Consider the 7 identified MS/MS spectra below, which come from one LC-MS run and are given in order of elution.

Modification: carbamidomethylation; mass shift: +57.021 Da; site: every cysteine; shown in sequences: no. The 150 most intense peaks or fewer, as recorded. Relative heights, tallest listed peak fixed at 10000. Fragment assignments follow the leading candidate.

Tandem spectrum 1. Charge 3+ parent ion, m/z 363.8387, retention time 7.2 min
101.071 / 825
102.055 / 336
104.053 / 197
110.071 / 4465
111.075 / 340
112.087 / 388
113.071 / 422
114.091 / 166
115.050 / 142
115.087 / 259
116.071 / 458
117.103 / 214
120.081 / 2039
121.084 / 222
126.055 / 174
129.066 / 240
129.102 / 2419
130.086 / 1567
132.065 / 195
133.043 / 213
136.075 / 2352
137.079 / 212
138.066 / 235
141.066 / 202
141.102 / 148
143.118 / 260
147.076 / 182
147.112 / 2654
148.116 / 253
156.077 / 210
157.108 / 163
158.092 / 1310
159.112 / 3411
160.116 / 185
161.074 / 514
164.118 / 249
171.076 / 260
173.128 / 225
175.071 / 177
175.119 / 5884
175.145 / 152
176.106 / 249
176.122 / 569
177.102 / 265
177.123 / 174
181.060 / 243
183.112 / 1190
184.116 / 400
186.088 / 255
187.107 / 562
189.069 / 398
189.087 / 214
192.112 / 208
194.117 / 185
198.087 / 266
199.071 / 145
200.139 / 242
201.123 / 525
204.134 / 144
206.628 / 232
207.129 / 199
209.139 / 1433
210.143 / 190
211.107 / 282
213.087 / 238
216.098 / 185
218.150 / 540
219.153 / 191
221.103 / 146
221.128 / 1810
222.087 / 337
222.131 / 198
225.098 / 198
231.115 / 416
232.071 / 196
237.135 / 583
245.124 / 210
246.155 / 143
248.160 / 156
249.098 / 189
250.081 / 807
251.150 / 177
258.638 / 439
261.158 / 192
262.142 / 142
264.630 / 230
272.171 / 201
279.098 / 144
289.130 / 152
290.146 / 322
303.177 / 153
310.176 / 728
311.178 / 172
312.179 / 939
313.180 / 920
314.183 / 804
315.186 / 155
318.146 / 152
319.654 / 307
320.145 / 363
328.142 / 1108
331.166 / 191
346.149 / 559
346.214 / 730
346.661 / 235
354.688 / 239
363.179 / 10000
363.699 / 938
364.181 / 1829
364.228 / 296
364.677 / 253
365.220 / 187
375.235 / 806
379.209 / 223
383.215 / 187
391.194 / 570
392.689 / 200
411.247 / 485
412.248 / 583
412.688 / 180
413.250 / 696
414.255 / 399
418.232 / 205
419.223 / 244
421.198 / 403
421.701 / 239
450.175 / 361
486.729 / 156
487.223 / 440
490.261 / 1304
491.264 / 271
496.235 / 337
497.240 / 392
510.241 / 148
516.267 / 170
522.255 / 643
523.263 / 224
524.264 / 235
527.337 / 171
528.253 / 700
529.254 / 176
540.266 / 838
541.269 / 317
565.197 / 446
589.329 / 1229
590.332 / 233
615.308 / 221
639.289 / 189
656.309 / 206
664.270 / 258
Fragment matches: 175.12 -> y1 +R, 290.15 -> y2 +D, 391.19 -> y3 +T, 528.25 -> y4 +H, 264.63 -> y4++, 656.31 -> y5 +Q, 392.69 -> y7++ +GA, 421.20 -> y8++ +G, 157.11 -> y1-H2O, 158.09 -> y1-NH3, 510.24 -> y4-H2O, 639.29 -> y5-NH3, 319.65 -> y5-H2O++, 320.15 -> y5-NH3++, 412.69 -> y8-NH3++, 231.12 -> b2-H2O, 221.13 -> a2, 186.09 -> internal GGA, 101.07 -> Imm-Q, 110.07 -> Imm-H, 112.09 -> Imm-R-NH3, 120.08 -> Imm-F, 111.08 -> Imm-H M+1, 121.08 -> Imm-F M+1, 176.12 -> y1 M+1, 177.12 -> y1 M+2, 222.13 -> a2 M+1, 421.70 -> y8++ M+1, 529.25 -> y4 M+1
Shortlist:
1) TFGGAQHTDR: 0.99
Modified residues: none

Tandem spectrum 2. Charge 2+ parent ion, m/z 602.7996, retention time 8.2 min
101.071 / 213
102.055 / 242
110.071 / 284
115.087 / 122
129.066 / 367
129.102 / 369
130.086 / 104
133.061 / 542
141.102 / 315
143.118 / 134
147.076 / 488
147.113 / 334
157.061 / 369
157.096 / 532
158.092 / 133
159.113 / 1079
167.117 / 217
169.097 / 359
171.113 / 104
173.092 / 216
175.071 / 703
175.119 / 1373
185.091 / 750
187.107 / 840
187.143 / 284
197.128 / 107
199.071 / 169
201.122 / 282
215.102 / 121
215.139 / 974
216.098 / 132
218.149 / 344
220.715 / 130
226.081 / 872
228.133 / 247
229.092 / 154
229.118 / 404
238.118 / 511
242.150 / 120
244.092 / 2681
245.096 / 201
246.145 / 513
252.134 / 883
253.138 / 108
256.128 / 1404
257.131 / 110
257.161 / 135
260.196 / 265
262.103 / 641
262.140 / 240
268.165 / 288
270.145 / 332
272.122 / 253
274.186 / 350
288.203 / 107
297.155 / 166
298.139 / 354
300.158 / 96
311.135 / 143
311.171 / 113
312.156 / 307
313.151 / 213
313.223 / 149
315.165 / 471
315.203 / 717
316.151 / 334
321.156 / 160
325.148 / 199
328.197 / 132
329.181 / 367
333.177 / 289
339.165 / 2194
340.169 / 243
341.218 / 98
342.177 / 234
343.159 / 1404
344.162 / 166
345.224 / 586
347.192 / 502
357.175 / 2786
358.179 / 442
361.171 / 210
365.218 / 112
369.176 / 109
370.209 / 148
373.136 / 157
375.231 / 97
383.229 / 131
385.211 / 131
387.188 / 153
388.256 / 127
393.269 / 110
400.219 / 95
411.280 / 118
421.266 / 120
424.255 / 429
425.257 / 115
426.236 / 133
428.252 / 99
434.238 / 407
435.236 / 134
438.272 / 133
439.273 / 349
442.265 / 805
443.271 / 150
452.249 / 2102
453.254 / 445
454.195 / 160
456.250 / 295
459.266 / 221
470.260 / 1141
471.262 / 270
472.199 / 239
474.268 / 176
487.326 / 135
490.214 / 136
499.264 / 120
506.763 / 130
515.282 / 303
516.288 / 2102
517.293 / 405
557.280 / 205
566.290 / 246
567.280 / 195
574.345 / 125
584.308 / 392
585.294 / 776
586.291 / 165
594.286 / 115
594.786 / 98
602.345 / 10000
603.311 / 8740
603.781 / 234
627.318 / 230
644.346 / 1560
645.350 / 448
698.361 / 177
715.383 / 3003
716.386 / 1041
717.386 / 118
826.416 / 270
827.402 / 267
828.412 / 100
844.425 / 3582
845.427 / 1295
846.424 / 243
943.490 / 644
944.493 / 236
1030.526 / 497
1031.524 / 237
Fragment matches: 175.12 -> y1 +R, 274.19 -> y2 +V, 345.22 -> y3 +A, 459.27 -> y4 +N, 516.29 -> y5 +G, 644.35 -> y6 +Q, 715.38 -> y7 +A, 844.43 -> y8 +E, 943.49 -> y9 +V, 1030.53 -> y10 +S, 175.07 -> b2 +SS, 262.10 -> b3 +S, 361.17 -> b4 +V, 490.21 -> b5 +E, 158.09 -> y1-NH3, 257.16 -> y2-NH3, 328.20 -> y3-NH3, 499.26 -> y5-NH3, 627.32 -> y6-NH3, 698.36 -> y7-NH3, 826.42 -> y8-H2O, 827.40 -> y8-NH3, 506.76 -> y10-H2O++, 157.06 -> b2-H2O, 244.09 -> b3-H2O, 343.16 -> b4-H2O, 472.20 -> b5-H2O, 147.08 -> a2, 333.18 -> a4, 594.29 -> precursor-NH3++, 298.14 -> internal SVE-H2O, 316.15 -> internal SVE, 342.18 -> internal GNAV, 387.19 -> internal SVEA, 101.07 -> Imm-Q, 102.06 -> Imm-E, 245.10 -> b3-H2O M+1, 344.16 -> b4-H2O M+1, 517.29 -> y5 M+1, 594.79 -> precursor-NH3++ M+1, 645.35 -> y6 M+1, 716.39 -> y7 M+1, 717.39 -> y7 M+2, 828.41 -> y8-NH3 M+1, 845.43 -> y8 M+1, 846.42 -> y8 M+2, 944.49 -> y9 M+1, 1031.52 -> y10 M+1
Shortlist:
1) SSSVEAQGNAVR: 0.99
Modified residues: none

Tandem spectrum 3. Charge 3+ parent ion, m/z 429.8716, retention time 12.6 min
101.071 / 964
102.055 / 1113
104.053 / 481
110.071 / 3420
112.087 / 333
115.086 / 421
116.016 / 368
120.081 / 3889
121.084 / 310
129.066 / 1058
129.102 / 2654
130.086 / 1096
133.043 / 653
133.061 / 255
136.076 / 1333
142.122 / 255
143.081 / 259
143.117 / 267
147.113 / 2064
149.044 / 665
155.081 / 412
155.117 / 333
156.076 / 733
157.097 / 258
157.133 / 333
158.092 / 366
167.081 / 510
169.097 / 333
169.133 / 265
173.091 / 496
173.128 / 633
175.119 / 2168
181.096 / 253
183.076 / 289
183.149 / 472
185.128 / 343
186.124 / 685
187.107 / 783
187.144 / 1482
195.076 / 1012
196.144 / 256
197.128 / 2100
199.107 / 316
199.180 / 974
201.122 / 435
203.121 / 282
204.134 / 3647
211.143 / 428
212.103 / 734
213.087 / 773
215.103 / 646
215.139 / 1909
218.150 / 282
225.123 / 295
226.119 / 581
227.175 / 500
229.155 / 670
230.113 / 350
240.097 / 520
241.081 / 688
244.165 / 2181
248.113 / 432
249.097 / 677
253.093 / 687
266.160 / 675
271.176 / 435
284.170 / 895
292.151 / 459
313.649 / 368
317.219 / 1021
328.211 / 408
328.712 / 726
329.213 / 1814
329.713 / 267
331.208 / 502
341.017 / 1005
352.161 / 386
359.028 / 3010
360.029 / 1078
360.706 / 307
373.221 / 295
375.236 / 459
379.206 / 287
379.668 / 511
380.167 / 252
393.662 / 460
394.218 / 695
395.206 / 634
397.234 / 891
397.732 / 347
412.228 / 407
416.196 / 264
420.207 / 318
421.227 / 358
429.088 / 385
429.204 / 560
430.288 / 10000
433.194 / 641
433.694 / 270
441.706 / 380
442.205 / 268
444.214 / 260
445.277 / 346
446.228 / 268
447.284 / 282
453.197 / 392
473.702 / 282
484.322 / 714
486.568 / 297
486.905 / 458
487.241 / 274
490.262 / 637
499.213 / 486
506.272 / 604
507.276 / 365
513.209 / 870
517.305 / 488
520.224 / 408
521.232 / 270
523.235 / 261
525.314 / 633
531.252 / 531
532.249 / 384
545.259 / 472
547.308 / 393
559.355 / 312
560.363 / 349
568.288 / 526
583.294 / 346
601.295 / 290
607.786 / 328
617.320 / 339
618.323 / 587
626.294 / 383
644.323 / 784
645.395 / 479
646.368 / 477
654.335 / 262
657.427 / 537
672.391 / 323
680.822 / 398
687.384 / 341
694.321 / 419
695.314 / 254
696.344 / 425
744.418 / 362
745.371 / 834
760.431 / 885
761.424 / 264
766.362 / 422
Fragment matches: 175.12 -> y1 +R, 444.21 -> y4 +GPD, 531.25 -> y5 +S, 694.32 -> y6 +Y, 416.20 -> y7++ +H, 473.70 -> y8++ +D, 523.24 -> y9++ +V, 158.09 -> y1-NH3, 225.12 -> b2-H2O, 102.06 -> a1, 215.14 -> a2, 110.07 -> Imm-H, 112.09 -> Imm-R-NH3, 136.08 -> Imm-Y
Shortlist:
1) EIVDHYSGPDR: 0.85
Modified residues: none

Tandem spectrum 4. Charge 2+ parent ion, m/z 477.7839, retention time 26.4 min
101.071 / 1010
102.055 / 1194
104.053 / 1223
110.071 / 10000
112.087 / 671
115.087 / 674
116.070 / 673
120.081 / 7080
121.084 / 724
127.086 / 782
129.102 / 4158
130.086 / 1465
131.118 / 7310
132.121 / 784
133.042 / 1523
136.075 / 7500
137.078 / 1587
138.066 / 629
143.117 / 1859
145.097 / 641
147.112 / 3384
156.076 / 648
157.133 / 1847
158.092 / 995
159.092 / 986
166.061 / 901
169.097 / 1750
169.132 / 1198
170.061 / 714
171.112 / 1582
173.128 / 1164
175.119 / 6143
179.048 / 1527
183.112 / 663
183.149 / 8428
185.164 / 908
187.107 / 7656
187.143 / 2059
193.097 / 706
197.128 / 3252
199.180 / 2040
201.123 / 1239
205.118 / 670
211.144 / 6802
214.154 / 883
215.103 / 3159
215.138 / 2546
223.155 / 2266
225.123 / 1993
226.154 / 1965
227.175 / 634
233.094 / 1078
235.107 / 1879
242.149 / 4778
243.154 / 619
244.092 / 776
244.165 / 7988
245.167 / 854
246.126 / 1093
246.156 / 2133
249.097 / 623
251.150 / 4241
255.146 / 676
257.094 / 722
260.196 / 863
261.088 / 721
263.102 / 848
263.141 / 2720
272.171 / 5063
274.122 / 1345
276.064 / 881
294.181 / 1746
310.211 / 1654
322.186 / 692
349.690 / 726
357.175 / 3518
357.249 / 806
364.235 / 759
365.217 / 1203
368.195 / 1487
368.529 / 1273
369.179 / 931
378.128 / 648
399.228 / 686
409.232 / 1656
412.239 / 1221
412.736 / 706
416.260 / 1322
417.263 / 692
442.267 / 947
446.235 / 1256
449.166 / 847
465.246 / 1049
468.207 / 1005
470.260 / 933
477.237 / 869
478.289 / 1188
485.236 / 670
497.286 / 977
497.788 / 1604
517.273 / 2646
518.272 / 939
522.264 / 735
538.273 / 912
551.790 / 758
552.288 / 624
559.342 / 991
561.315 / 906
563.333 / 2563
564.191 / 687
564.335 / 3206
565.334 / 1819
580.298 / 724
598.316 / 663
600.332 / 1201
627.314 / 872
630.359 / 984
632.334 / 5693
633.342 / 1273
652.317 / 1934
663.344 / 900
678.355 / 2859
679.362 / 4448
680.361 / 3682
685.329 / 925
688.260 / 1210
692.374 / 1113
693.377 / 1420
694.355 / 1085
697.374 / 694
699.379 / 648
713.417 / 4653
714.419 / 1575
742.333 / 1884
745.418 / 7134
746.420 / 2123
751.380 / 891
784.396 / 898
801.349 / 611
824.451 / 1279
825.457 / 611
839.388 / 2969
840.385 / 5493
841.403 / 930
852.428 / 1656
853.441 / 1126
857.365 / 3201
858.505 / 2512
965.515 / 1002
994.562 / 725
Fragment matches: 147.11 -> y1 +K, 244.17 -> y2 +P, 357.25 -> y3 +I, 600.33 -> y5 +QD, 713.42 -> y6 +L, 242.15 -> b2 +IQ, 598.32 -> b5 +LQD, 129.10 -> y1-H2O, 130.09 -> y1-NH3, 226.15 -> y2-H2O, 824.45 -> y7-NH3, 412.24 -> y7-H2O++, 225.12 -> b2-NH3, 214.15 -> a2, 101.07 -> Imm-Q, 243.15 -> b2 M+1, 245.17 -> y2 M+1, 714.42 -> y6 M+1, 825.46 -> y7-NH3 M+1
Shortlist:
1) IQLQDIPK: 0.90
Modified residues: none
Probably mixed in: SNHYDALLAAEAR (3+), giving 175.12 -> y1, 246.16 -> y2, 446.24 -> y4, 517.27 -> y5, 630.36 -> y6, 801.35 -> b7

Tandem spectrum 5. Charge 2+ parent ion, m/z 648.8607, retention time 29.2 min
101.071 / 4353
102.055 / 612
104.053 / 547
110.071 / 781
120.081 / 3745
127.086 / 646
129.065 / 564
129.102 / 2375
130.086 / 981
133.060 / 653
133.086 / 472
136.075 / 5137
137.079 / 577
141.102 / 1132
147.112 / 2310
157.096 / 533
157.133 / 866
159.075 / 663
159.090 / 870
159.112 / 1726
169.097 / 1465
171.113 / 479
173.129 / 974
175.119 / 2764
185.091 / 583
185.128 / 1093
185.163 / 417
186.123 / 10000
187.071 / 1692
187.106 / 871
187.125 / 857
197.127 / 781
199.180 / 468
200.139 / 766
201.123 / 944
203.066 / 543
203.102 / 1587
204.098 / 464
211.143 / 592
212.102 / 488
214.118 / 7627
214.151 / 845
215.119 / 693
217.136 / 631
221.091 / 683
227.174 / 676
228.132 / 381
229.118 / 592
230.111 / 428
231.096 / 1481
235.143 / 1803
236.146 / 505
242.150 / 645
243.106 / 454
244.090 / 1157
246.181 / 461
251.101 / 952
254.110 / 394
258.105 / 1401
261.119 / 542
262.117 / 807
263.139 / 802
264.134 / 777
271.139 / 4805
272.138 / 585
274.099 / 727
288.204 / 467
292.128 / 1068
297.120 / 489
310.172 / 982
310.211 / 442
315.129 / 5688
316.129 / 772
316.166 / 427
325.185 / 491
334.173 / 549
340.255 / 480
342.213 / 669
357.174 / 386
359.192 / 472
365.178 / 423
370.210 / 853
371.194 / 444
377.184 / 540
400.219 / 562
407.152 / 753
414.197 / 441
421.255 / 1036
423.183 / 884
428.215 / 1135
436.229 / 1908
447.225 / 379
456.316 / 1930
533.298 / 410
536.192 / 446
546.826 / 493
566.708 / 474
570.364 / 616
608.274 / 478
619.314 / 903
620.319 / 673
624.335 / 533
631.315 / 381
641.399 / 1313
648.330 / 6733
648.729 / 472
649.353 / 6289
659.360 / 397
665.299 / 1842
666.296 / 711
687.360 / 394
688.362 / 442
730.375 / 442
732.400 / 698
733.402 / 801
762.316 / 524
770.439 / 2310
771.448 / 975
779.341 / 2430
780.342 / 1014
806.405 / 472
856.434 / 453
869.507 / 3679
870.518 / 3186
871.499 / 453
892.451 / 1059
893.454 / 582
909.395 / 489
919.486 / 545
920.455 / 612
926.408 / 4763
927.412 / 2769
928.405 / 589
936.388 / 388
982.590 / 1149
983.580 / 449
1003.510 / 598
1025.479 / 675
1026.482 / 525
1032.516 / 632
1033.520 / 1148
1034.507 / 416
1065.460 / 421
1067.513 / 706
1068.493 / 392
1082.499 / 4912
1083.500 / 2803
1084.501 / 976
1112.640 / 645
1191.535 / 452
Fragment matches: 147.11 -> y1 +K, 246.18 -> y2 +V, 456.32 -> y4 +PL, 570.36 -> y5 +N, 641.40 -> y6 +A, 770.44 -> y7 +E, 869.51 -> y8 +V, 982.59 -> y9 +I, 187.07 -> b2 +AD, 315.13 -> b3 +Q, 428.22 -> b4 +I, 129.10 -> y1-H2O, 130.09 -> y1-NH3, 546.83 -> y10-H2O++, 297.12 -> b3-H2O, 1033.52 -> b10-H2O, 1034.51 -> b10-NH3, 159.08 -> a2, 400.22 -> a4, 101.07 -> Imm-Q, 102.06 -> Imm-E, 316.13 -> b3 M+1, 771.45 -> y7 M+1
Shortlist:
1) ADQIVEANPLVK: 0.99
Modified residues: none | Protein match: Glycylpeptide N-tetradecanoyltransferase 1 (NMT1, Q9LTR9) | Organism: Arabidopsis thaliana

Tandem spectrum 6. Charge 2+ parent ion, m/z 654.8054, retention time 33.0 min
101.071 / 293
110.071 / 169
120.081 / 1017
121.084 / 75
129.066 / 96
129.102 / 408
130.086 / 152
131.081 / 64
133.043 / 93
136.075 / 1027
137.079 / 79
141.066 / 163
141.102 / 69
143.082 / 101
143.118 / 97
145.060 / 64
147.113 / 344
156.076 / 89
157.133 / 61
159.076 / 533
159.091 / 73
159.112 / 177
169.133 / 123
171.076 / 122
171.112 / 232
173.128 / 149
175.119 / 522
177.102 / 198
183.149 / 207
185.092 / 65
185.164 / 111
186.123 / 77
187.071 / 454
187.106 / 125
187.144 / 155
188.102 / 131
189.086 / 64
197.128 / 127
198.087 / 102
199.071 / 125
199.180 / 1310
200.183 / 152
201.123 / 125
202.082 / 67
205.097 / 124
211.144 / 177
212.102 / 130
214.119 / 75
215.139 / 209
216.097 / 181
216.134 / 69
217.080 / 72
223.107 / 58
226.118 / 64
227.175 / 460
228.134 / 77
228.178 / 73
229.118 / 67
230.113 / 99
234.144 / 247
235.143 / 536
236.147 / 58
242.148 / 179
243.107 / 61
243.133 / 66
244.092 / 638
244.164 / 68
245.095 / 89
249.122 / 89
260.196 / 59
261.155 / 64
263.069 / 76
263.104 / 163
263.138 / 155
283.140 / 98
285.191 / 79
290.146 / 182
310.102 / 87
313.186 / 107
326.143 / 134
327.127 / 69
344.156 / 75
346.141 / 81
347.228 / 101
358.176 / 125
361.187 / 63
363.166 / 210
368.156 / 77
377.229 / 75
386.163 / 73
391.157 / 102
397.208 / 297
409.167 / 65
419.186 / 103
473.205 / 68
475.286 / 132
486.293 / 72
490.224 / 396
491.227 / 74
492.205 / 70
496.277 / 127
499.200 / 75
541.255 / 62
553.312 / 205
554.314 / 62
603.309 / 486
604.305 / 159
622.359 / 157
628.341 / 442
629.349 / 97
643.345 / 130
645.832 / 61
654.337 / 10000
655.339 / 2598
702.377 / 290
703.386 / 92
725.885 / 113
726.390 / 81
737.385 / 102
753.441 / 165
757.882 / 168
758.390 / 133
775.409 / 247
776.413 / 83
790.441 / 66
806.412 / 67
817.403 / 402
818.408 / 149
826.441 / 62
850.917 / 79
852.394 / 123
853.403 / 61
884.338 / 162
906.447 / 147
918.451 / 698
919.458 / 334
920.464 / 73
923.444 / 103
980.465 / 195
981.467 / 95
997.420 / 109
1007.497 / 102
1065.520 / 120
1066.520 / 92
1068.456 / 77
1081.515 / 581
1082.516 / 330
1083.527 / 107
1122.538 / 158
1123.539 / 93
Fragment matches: 175.12 -> y1 +R, 290.15 -> y2 +D, 419.19 -> y3 +E, 490.22 -> y4 +A, 603.31 -> y5 +I, 702.38 -> y6 +V, 817.40 -> y7 +D, 918.45 -> y8 +T, 1065.52 -> y9 +F, 1122.54 -> y10 +G, 187.07 -> b2 +DA, 244.09 -> b3 +G, 391.16 -> b4 +F, 492.21 -> b5 +T, 159.08 -> a2, 216.10 -> a3, 363.17 -> a4, 120.08 -> Imm-F, 121.08 -> Imm-F M+1, 245.10 -> b3 M+1, 491.23 -> y4 M+1, 703.39 -> y6 M+1, 818.41 -> y7 M+1, 919.46 -> y8 M+1, 920.46 -> y8 M+2, 1066.52 -> y9 M+1, 1123.54 -> y10 M+1
Shortlist:
1) DAGFTDVIAEDR: 0.99
Modified residues: none

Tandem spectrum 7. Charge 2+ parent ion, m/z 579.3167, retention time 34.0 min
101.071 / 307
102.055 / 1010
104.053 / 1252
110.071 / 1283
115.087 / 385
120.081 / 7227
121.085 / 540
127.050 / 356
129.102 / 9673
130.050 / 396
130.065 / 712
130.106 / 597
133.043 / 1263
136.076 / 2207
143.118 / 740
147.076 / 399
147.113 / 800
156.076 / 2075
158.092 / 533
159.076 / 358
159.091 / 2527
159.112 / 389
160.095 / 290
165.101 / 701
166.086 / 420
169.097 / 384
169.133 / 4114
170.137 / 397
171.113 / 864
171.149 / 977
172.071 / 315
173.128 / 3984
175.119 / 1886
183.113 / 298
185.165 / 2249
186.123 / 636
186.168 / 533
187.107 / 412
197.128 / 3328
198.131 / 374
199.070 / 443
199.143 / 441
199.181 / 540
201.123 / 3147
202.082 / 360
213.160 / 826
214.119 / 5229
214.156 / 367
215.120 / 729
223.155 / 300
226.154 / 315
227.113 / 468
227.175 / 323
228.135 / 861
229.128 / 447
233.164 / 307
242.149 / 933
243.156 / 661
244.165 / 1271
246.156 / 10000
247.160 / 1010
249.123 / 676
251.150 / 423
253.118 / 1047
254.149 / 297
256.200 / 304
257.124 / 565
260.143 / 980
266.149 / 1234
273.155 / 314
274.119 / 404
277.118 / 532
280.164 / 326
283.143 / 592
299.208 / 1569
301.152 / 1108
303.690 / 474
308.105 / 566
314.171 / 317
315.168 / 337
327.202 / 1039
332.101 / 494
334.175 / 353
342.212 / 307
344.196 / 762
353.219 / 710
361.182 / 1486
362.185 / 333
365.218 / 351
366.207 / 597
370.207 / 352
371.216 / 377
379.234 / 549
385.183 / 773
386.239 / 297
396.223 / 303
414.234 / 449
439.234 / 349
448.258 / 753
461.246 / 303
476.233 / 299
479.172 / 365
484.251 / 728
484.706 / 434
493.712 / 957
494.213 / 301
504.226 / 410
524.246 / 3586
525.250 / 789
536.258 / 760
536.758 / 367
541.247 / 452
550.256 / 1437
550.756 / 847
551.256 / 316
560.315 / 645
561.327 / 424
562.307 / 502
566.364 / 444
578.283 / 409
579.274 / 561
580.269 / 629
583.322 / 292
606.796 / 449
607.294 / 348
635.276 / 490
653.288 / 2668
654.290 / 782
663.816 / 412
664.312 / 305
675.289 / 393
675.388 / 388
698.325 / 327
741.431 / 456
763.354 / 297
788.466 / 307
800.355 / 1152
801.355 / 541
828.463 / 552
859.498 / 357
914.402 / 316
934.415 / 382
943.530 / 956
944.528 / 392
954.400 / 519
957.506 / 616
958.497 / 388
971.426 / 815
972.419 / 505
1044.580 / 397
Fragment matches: 147.11 -> y1 +K, 244.17 -> y2 +P, 273.16 -> y5++ +MGL, 741.43 -> y7 +PV, 371.22 -> y7++, 828.46 -> y8 +S, 957.51 -> y9 +E, 201.12 -> b2 +SL, 129.10 -> y1-H2O, 226.15 -> y2-H2O, 183.11 -> b2-H2O, 173.13 -> a2, 102.06 -> Imm-E, 104.05 -> Imm-M, 130.11 -> y1-H2O M+1
Shortlist:
1) SLESPVMGLPK: 0.90
Modified residues: none

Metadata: Biological source: Arabidopsis thaliana. Experimental condition: material: anthers; time: flower stage 12-15; genotype: wild type; extract: anti-FLAG immunoprecipitation. The proteins had been digested by trypsin. Spectra were acquired by HCD fragmentation; the instrument was LTQ.